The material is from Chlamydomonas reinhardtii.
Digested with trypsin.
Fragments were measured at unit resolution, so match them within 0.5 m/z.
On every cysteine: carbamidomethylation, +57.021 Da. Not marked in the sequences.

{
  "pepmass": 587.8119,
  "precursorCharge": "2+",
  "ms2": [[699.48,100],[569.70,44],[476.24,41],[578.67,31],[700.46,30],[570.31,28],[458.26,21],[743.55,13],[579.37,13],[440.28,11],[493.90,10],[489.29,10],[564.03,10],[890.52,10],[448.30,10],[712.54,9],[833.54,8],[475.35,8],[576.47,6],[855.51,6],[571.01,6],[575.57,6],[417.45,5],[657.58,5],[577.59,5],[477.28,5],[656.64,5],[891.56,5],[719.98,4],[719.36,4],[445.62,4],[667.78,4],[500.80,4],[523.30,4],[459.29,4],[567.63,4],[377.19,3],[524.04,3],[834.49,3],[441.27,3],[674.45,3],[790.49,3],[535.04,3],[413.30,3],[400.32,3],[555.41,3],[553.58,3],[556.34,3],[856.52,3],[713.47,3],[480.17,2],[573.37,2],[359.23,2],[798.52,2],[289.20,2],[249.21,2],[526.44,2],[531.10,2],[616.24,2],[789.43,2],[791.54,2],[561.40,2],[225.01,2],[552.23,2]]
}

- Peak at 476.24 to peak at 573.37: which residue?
  The match is proline (P): gap 97.13, residue mass 97.05.

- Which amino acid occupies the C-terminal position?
  Arginine, written R.

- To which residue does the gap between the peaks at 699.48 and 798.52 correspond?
  With a residue mass of 99.07, valine (V) matches the gap of 99.04.

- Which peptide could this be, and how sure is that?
  STMGVPTLVNR (confidence 0.99)

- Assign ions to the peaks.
  699.48 [y6]; 476.24 [b5]; 578.67 [precursor-H2O^2+]; 700.46 [y6 isotope]; 458.26 [b5-H2O]; 493.90 [y9^2+]; 448.30 [a5]; 855.51 [y8]; 477.28 [b5 isotope]; 459.29 [b5-H2O isotope]; 377.19 [b4]; 674.45 [b7]; 555.41 [b6-H2O]; 856.52 [y8 isotope]; 573.37 [b6]; 359.23 [b4-H2O]; 798.52 [y7]; 289.20 [y2]

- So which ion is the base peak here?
  m/z 699.48 is assigned as y6, that is, the last 6 residues (PTLVNR), charge 1+.